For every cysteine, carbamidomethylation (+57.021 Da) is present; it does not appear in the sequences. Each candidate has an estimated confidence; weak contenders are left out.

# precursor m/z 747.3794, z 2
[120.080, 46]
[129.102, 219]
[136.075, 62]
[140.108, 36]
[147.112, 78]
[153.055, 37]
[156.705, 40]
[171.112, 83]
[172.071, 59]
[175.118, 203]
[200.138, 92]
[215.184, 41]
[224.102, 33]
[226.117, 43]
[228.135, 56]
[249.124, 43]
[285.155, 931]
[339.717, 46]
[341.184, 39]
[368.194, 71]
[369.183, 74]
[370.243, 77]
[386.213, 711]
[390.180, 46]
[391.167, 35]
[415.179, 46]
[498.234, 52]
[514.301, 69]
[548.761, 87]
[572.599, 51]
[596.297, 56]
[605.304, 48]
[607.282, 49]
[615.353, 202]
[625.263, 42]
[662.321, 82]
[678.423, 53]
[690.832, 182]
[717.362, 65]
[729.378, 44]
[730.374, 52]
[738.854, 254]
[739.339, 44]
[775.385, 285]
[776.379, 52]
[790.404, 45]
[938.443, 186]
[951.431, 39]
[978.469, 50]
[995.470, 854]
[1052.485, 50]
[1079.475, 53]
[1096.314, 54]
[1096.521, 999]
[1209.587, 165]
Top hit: IGNLTGYCTKPNR
Confidence: confident
Modified residues: only the fixed ones; Molecular formula: C63H104N20O20S; Theoretical neutral mass: 1492.7456 Da; Share of listed intensity explained: 78%; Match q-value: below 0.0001; Species: Mus musculus; Observed mass: 1492.744 Da; Residues the ladder does not order: P11-N12
Peak labels:
[120.080, 46] unassigned
[129.102, 219] unassigned
[136.075, 62] Y immonium
[140.108, 36] unassigned
[147.112, 78] unassigned
[153.055, 37] unassigned
[156.705, 40] unassigned
[171.112, 83] b2+
[172.071, 59] internal GN
[175.118, 203] y1+
[200.138, 92] internal NL-CO
[215.184, 41] unassigned
[224.102, 33] unassigned
[226.117, 43] unassigned
[228.135, 56] internal NL
[249.124, 43] unassigned
[285.155, 931] b3+
[339.717, 46] unassigned
[341.184, 39] unassigned
[368.194, 71] unassigned
[369.183, 74] y3-NH3+
[370.243, 77] unassigned
[386.213, 711] y3+
[390.180, 46] internal CTK
[391.167, 35] unassigned
[415.179, 46] unassigned
[498.234, 52] y8++
[514.301, 69] y4+
[548.761, 87] y9++
[572.599, 51] unassigned
[596.297, 56] y10-H2O++
[605.304, 48] y10++
[607.282, 49] unassigned
[615.353, 202] y5+
[625.263, 42] unassigned
[662.321, 82] y11++
[678.423, 53] unassigned
[690.832, 182] y12++
[717.362, 65] unassigned
[729.378, 44] unassigned
[730.374, 52] unassigned
[738.854, 254] precursor-NH3++
[739.339, 44] unassigned
[775.385, 285] y6+
[776.379, 52] unassigned
[790.404, 45] unassigned
[938.443, 186] y7+
[951.431, 39] unassigned
[978.469, 50] unassigned
[995.470, 854] y8+
[1052.485, 50] unassigned
[1079.475, 53] y9-NH3+
[1096.314, 54] unassigned
[1096.521, 999] y9+
[1209.587, 165] y10+

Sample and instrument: The origin of the sample is Mus musculus. Conditions of this sample: strain: Pkd1 flox/flox; Pax8rtTA; TetOCre; material: primary kidney cell culture; extract: anti-Anks3 immunoprecipitate, 75 kDa gel band. Digested with trypsin. MS instrument: Q Exactive Plus.